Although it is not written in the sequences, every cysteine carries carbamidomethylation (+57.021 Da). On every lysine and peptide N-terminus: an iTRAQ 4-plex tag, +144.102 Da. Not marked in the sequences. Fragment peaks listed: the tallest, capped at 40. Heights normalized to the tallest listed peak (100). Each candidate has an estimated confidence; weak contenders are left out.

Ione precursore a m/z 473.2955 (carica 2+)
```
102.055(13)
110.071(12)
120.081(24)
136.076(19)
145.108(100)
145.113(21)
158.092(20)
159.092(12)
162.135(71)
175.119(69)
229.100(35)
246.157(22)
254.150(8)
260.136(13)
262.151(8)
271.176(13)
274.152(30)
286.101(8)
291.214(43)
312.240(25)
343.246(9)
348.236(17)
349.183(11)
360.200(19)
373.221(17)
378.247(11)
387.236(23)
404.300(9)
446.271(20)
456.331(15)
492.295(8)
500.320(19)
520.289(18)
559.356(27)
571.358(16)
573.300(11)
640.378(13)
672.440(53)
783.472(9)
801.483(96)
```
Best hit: ELLASLR, probability 55%; alternatively ELIATVR, probability 40%
Different peptides fit this precursor.
Neutral mass: 944.576 Da
Assignments for the leading candidate: {"175.119": "y1", "446.271": "y4", "559.356": "y5", "672.440": "y6", "274.152": "b1", "387.236": "b2", "500.320": "b3", "571.358": "b4", "158.092": "y1-NH3", "271.176": "y2-NH3", "640.378": "b5-H2O", "246.157": "a1", "102.055": "E immonium", "145.108": "intact tag"}

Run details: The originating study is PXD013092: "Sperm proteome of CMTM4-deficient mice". Sampled organism(s): Mus musculus. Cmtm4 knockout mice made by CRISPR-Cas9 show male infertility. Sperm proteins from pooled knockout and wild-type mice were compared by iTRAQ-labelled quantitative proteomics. Conditions of this sample: material: sperm; itraq mix: Cmtm4 knockout and wild type. Digestion protease: trypsin. MS instrument: Q Exactive.